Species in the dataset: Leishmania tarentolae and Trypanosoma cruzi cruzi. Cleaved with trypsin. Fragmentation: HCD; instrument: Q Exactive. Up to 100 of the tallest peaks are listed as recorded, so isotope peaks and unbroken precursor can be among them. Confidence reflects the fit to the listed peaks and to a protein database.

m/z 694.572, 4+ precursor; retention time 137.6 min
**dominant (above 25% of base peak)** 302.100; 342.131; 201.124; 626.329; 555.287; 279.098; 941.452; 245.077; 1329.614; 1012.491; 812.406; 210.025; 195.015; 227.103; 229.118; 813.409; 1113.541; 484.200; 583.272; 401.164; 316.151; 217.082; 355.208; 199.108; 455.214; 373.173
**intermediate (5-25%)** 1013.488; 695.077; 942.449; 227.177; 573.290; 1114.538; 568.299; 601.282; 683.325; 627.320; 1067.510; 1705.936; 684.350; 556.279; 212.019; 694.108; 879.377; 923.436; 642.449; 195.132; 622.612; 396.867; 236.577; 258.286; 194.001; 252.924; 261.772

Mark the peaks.
y3: 355.208
y5: 555.287
y6: 626.329
y7: 812.406
y8: 941.452
y9: 1012.491
y10: 1113.541
y12: 1329.614
b2: 201.124
b3: 316.151
b6: 601.282
b8: 879.377
y8-H2O: 923.436
b5-H2O: 484.200
b6-H2O: 583.272
a6: 573.290
internal-PE-CO: 199.108
internal-DT: 217.082
internal-PE: 227.103
internal-LL: 227.177
internal-ID: 229.118
internal-DE: 245.077
internal-YD: 279.098
internal-DEG: 302.100
internal-DPE: 342.131
internal-PEDL: 455.214
internal-PEDLL: 568.299
internal-PEDLLD: 683.325
y7 iso1: 813.409
y8 iso1: 942.449
y9 iso1: 1013.488
y10 iso1: 1114.538

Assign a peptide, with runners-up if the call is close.
SIDEGVYDPEDLLDTTAEWAAEHAK, secure

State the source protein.
Uncharacterized protein (LtaPh_2209500, A0A640KGX4, Leishmania tarentolae), residues 358 to 382.